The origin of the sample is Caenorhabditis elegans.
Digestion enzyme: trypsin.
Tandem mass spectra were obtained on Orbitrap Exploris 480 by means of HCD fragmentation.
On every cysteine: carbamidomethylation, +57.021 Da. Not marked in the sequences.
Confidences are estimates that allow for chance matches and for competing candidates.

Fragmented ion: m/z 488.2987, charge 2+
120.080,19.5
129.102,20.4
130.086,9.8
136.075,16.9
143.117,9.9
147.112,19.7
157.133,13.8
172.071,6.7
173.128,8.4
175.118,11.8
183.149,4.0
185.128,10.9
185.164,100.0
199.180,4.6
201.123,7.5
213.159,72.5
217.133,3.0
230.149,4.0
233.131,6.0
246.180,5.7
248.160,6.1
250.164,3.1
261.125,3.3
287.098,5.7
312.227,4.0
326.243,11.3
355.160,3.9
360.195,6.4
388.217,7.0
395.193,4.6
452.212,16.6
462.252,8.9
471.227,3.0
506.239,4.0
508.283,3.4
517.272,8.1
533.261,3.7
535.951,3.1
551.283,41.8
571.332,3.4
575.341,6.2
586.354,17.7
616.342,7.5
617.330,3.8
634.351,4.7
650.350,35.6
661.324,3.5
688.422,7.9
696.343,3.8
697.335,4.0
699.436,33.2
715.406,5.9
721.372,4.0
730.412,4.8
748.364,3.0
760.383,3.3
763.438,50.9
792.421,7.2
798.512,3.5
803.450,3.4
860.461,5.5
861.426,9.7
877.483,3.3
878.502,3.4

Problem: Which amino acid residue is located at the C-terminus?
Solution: Lysine, K.

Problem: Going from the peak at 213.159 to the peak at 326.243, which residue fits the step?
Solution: Between the peaks lies a gap of 113.084, matching leucine or isoleucine (L/I), for which the residue mass is 113.084.

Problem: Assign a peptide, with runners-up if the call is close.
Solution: IVIVVGM[+15.9949]TK
Estimated confidence: confident, 99%
Other contenders: none

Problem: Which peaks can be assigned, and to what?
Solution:
y1 147.112
y2 248.160
y3 395.193
y4 452.212
y5 551.283
y6 650.350
y7 763.438
b2 213.159
b3 326.243
y1-18 129.102
y1-17 130.086
y2-18 230.149
y4-64 388.217
y6-64 586.354
y7-64 699.436
a2 185.164
int VIV 312.227

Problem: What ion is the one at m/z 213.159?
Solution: The peak at m/z 213.159 is assigned to b2, which represents the first 2 residues (IV), charge 1+.

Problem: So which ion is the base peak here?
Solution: m/z 185.164, ion a2, the first 2 residues (IV), charge 1+, minus CO.